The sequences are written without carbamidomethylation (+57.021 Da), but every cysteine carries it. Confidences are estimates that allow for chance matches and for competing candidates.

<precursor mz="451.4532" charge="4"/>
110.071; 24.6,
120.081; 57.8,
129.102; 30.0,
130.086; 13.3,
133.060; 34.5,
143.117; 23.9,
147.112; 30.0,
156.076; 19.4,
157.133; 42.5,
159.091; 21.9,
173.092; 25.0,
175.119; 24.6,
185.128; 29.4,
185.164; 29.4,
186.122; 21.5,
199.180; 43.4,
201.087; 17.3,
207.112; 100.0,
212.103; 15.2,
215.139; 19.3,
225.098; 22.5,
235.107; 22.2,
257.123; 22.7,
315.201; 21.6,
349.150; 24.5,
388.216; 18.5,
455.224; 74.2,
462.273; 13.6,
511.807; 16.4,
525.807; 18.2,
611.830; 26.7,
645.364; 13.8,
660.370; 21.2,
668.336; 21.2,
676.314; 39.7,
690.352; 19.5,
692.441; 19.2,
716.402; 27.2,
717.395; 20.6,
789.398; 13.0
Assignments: immonium H at 110.071, immonium F at 120.081, y1-H2O at 129.102, y1-NH3 at 130.086, y1 at 147.112, b2 at 225.098
Possible sequences:
  SHNFTVSSMHGDMPQK (confidence 60%)
Measured neutral mass: 1801.784 Da

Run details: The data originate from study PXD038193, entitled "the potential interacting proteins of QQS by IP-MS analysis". The sample was prepared from Arabidopsis thaliana. Conditions of this sample: material: anthers; time: flower stage 12-15; genotype: wild type; extract: anti-FLAG immunoprecipitation. Enzyme: trypsin. Setup: LTQ, HCD.